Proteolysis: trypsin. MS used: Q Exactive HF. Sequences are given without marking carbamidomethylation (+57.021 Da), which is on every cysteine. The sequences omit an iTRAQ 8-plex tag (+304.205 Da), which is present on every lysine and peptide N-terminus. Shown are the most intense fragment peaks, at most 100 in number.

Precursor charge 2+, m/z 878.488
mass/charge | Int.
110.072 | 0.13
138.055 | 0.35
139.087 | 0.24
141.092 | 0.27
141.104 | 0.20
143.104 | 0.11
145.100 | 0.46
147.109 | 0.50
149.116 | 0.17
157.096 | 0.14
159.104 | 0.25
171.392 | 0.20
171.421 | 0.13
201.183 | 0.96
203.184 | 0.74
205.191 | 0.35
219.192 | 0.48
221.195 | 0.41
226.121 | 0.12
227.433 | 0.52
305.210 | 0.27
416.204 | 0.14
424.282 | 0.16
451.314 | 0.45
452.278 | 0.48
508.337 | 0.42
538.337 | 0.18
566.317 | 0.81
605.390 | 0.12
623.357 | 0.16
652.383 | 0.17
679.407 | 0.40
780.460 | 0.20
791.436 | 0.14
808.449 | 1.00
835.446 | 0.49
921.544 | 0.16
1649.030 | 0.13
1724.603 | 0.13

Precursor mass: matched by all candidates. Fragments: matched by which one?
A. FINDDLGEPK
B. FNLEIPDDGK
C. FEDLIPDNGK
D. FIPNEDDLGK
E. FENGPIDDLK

Candidate B, FNLEIPDDGK.

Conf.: 99%
Interpreted peaks:
808.449,b4
566.317,b2
835.446,y5
452.278,b1
451.314,y1
508.337,y2
679.407,b3
305.210,cleaved tag
538.337,a2
424.282,a1
623.357,y3
921.544,b5
791.436,b4-NH3